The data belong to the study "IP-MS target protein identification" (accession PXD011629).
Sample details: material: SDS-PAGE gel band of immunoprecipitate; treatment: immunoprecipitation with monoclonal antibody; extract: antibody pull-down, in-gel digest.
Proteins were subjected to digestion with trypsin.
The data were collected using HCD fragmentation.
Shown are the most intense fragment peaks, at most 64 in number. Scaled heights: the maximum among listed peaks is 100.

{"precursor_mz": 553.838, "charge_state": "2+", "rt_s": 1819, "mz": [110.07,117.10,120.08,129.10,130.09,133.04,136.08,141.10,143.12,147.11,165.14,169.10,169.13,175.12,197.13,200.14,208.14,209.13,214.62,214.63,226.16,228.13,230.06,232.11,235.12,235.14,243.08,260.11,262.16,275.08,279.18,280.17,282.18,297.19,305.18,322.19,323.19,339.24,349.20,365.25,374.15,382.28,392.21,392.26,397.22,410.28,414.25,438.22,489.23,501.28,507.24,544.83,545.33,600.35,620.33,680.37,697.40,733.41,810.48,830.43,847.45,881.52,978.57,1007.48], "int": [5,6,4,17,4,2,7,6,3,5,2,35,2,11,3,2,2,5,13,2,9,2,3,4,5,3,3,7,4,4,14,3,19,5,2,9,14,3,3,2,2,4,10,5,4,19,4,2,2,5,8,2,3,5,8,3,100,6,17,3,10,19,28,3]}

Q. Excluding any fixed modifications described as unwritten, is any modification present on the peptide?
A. No reportable modification.

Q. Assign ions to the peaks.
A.
175.12 y1 +R
414.25 y4 +PAA
501.28 y5 +S
600.35 y6 +V
697.40 y7 +P
349.20 y7++
810.48 y8 +L
881.52 y9 +A
978.57 y10 +P
226.16 b2 +KP
297.19 b3 +A
410.28 b4 +L
397.22 y4-NH3
680.37 y7-NH3
208.14 b2-H2O
209.13 b2-NH3
279.18 b3-H2O
280.17 b3-NH3
392.26 b4-H2O
382.28 a4
544.83 precursor-H2O++
545.33 precursor-NH3++
141.10 internal PA-CO
169.10 internal PA
169.13 internal PV-CO
197.13 internal PV
282.18 internal PAL

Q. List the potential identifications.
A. KPALPVSPAAR 99%
Probably mixed in: VC[+57.0215]NLIDSGTK (2+, m/z 553.78): y1 147.11, b2 260.11, y3 305.18, b3 374.15, y4 392.21, y5 507.24, y6 620.33, y7 733.41, y8 847.45, y9 1007.48